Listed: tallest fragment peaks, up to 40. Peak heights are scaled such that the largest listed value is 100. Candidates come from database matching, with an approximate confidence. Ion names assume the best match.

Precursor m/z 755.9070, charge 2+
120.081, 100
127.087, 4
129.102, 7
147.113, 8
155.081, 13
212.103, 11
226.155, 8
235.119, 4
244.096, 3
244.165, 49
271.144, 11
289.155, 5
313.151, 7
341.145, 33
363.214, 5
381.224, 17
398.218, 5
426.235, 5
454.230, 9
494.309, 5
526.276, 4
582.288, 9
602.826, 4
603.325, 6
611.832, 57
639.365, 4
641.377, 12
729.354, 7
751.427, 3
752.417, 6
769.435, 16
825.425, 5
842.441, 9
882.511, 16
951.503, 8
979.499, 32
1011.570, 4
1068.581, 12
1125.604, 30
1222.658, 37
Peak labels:
m/z 147.11: y1
m/z 244.17: y2
m/z 381.22: y3
m/z 494.31: y4
m/z 641.38: y5
m/z 769.44: y6
m/z 882.51: y7
m/z 1011.57: y8
m/z 1068.58: y9
m/z 1125.60: y10
m/z 1222.66: y11
m/z 611.83: y11++
m/z 289.16: b2
m/z 129.10: y1-H2O
m/z 226.16: y2-H2O
m/z 363.21: y3-H2O
m/z 602.83: y11-H2O++
m/z 271.14: b2-H2O
m/z 127.09: internal-PG-CO
m/z 155.08: internal-PG
m/z 212.10: internal-PGG
m/z 235.12: internal-HP
m/z 341.15: internal-PGGE
m/z 398.22: internal-FLH
m/z 454.23: internal-PGGEI
m/z 526.28: internal-QFLH
m/z 582.29: internal-PGGEIQ
m/z 120.08: F immonium
Potential peptides:
#1 (fo)-IFPGGEIQFLHPK - 0.85
Molecular formula: C73H107N17O18
Share of listed intensity explained: 84%
Neutral mass: 1509.799 Da
Order taken from the database: I1-F2

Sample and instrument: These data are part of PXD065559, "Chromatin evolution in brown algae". Experimental condition: organism: Undaria pinnatifida; medium: Provasoli enriched seawater; extract: acid-extracted histones, in-gel trypsin digest; method: Orbitrap Astral, data-dependent acquisition. The protease used was trypsin. Dissociation method: HCD.